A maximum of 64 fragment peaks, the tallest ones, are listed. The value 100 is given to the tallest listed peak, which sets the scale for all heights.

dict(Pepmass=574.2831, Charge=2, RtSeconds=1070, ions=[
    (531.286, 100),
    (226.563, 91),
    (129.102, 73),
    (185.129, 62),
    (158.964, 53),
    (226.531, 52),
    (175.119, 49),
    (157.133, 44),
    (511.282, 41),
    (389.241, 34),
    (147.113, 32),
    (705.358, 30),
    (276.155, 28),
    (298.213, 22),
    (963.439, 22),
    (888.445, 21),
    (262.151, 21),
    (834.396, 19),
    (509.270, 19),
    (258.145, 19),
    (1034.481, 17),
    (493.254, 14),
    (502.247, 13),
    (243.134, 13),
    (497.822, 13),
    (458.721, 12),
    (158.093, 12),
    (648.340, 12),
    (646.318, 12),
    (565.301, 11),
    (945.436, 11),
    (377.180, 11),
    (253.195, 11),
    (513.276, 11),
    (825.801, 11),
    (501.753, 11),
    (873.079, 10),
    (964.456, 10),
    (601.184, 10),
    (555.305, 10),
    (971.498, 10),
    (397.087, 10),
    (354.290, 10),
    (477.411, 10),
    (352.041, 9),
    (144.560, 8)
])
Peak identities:
y1 +R	175.119
y2 +S	262.151
y3 +D	377.180
y6 +ATV	648.340
y7 +G	705.358
y8 +E	834.396
y9 +E	963.439
y10 +A	1034.481
b2 +LA	185.129
y1-NH3	158.093
y9-H2O	945.436
a2	157.133
Potential peptides:
1. LAEEGATVDSR	near certain
PTMs: none | Calculated mass: 1146.5517 Da | Matched intensity: 28% | Bonds covered: 8 of 10 | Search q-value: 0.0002 | From protein: Actin cytoskeleton organization protein (FOMPIDRAFT_1031393, S8E167) | Order taken from the database: A6-V8

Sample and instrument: Sample organism: Fomitopsis pinicola. Proteolysis: trypsin. Instrument | Orbitrap Exploris 480.